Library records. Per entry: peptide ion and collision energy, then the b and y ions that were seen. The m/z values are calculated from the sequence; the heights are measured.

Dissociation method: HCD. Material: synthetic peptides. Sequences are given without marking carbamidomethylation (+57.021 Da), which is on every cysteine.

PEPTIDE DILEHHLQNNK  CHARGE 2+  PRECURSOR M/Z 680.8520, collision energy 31
147.113	487	y1
229.118	999	b2
261.156	225	y2
342.202	291	b3
373.185	32	b6 2+
375.199	202	y3
445.733	248	y7 2+
471.245	71	b4
503.257	168	y4
566.797	341	y9 2+
607.799	70	b10 2+
608.304	231	b5
623.339	56	y10 2+
745.363	80	b6
753.400	443	y6
858.447	219	b7
890.459	339	y7
986.505	202	b8
1019.502	173	y8
1100.548	27	b9
1132.586	122	y9

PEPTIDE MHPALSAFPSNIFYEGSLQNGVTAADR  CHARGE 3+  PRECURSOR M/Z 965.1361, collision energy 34
175.119	999	y1
181.095	271	y3 2+
269.107	409	b2
361.183	266	y3
633.819	258	b12 2+
689.358	440	y7
803.401	458	y8
855.418	793	b8
931.459	463	y9
1044.543	448	y10
1153.546	434	b11
1188.597	581	y12
1317.639	407	y13
1480.703	335	y14

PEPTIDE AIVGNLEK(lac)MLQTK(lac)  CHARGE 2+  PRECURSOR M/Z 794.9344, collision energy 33
185.128	35	b2
284.197	13	b3
341.218	160	b4
446.744	8	y6 2+
455.261	999	b5
511.265	8	y7 2+
567.807	11	y8 2+
568.345	152	b6
571.318	7	b10 2+
697.388	48	b7
892.481	793	y6
1021.523	650	y7
1134.608	490	y8
1141.629	377	b10
1269.687	66	b11

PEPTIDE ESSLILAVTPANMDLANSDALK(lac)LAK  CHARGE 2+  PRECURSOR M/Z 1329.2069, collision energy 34
147.113	103	y1
217.082	71	b2
218.150	130	y2
304.114	367	b3
331.234	154	y3
417.198	608	b4
530.282	451	b5
531.350	343	y4
643.366	171	b6
644.434	163	y5
714.403	206	b7
715.471	484	y6
830.498	160	y7
917.530	249	y8
972.509	75	y18 2+
1031.573	408	y9
1102.610	263	y10
1215.694	364	y11
1330.721	191	y12
1461.762	168	y13
1575.805	135	y14
1646.842	133	y15
1743.895	999	y16
1844.942	539	y17
1944.011	142	y18

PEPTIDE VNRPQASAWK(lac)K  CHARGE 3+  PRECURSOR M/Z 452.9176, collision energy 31
147.113	999	y1
185.614	25	b3 2+
214.119	46	b2
234.140	100	b4 2+
298.169	109	b5 2+
333.688	15	b6 2+
346.192	38	y5 2+
347.229	294	y2
370.220	62	b3
377.204	389	b7 2+
381.711	8	y6 2+
412.722	8	b8 2+
467.272	20	b4
494.267	63	y8 2+
533.308	254	y3
572.317	192	y9 2+
595.331	90	b5
604.345	154	y4
629.339	943	y10 2+
666.368	89	b6
691.377	284	y5
753.400	5	b7
762.414	72	y6
824.437	7	b8
987.526	22	y8

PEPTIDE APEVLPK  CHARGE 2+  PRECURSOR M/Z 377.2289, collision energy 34
147.113	244	y1
169.097	87	b2
244.166	999	y2
293.184	7	y5 2+
298.140	51	b3
341.710	382	y6 2+
357.250	163	y3
397.208	26	b4
456.318	120	y4
585.361	258	y5
682.413	62	y6

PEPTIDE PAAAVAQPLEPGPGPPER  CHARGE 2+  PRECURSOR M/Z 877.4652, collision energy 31
169.097	217	b2
175.119	122	y1
240.134	410	b3
304.162	9	y2
311.171	747	b4
410.240	366	b5
481.277	220	b6
555.289	25	y5
573.301	49	y11 2+
609.336	166	b7
652.341	58	y6
706.388	7	b8
709.363	24	y7
806.416	351	y8
819.472	5	b9
935.458	49	y9
948.515	25	b10
1048.542	13	y10
1145.595	999	y11
1199.642	4	b13
1273.654	66	y12
1344.691	361	y13
1443.759	108	y14
1514.796	17	y15
1585.833	8	y16
1656.870	6	y17

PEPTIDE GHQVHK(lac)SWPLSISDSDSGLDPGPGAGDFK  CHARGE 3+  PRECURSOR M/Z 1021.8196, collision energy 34
147.113	34	y1
195.088	81	b2
294.181	96	y2
323.146	62	b3
346.174	14	y7 2+
380.198	32	b6 2+
409.208	11	y3
422.215	59	b4
423.211	26	y9 2+
423.714	41	b7 2+
466.230	66	y4
516.754	106	b8 2+
537.267	37	y5
559.274	63	b5
565.281	61	b9 2+
565.777	27	y12 2+
594.288	36	y6
621.823	62	b10 2+
665.339	42	b11 2+
691.341	204	y7
748.362	125	y8
759.390	132	b6
845.415	999	y9
846.422	473	b7
960.442	75	y10
967.456	15	b17 2+
1016.479	27	y21 2+
1032.501	258	b8
1073.526	28	y11
1130.548	64	y12
1217.580	68	y13
1242.638	45	b10
1329.670	32	b11
1332.607	31	y14
1419.639	37	y15
1442.754	24	b12
1534.666	21	y16
1621.698	43	y17
1644.813	59	b14

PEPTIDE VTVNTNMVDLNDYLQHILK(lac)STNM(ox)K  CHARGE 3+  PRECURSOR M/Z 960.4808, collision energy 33
147.113	310	y1
201.123	999	b2
294.148	232	y2
408.191	222	y3
414.235	138	b4
509.239	187	y4
515.282	97	b5
596.271	806	y5
760.366	166	b7
782.414	146	y12 2+
796.387	475	y6
839.927	112	y13 2+
896.949	192	y14 2+
909.471	684	y7
953.491	209	y15 2+
1011.004	555	y16 2+
1022.555	326	y8
1060.538	476	y17 2+
1126.058	233	y18 2+
1142.586	158	b19 2+
1159.614	567	y9
1183.080	100	y19 2+
1201.588	137	b11
1233.604	177	y20 2+
1287.673	249	y10
1290.625	723	y21 2+
1400.757	140	y11
1563.820	158	y12
1792.890	146	y14

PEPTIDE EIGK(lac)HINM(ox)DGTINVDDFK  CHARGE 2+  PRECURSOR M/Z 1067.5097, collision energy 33
147.113	350	y1
243.134	64	b2
294.181	999	y2
409.208	449	y3
500.271	117	b4
524.235	521	y4
623.304	217	y5
637.330	642	b5
642.798	62	b11 2+
737.346	462	y6
750.414	340	b6
817.878	158	y14 2+
850.430	162	y7
864.457	133	b7
1008.500	352	y9
1123.527	142	y10
1126.520	106	b9
1284.589	150	b11
1384.605	200	y12